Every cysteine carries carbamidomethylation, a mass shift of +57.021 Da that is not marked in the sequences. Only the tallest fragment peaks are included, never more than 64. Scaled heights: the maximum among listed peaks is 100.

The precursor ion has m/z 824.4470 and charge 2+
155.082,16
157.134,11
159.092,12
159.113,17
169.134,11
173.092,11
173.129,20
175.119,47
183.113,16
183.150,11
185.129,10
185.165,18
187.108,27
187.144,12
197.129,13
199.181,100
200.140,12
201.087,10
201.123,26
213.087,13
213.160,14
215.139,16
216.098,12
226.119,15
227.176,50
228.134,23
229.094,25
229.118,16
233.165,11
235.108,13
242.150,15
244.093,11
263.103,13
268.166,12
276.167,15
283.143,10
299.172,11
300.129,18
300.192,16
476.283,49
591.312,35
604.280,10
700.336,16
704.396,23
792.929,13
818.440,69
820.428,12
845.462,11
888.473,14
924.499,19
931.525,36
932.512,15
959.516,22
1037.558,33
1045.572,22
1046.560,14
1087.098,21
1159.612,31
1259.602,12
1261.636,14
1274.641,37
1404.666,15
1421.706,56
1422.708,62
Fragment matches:
ion	m/z
internal-SI-CO	173.13
y1	175.12
internal-SI-H2O	183.11
internal-IT-CO	187.14
internal-IT-H2O	197.13
a2	199.18
internal-NL-CO	200.14
internal-SI	201.12
internal-IT	215.14
b2	227.18
internal-NL	228.13
internal-NN	229.09
internal-ID	229.12
internal-FD-CO	235.11
internal-FD	263.10
y2	276.17
y4	476.28
y5	591.31
b6-NH3	700.34
y6	704.40
y7	818.44
y8	931.53
y9	1045.57
y10	1159.61
y11	1274.64
y12-NH3	1404.67
y12	1421.71
y12 13C	1422.71
First choice: IIFDNNLNIDSITR - near certain, 99%
Theoretical neutral mass: 1646.8628 Da
Backbone bonds with an ion: 11 of 13
Measured neutral mass: 1646.879 Da

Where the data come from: Digestion was done with trypsin. The mass spectrometer was Q Exactive.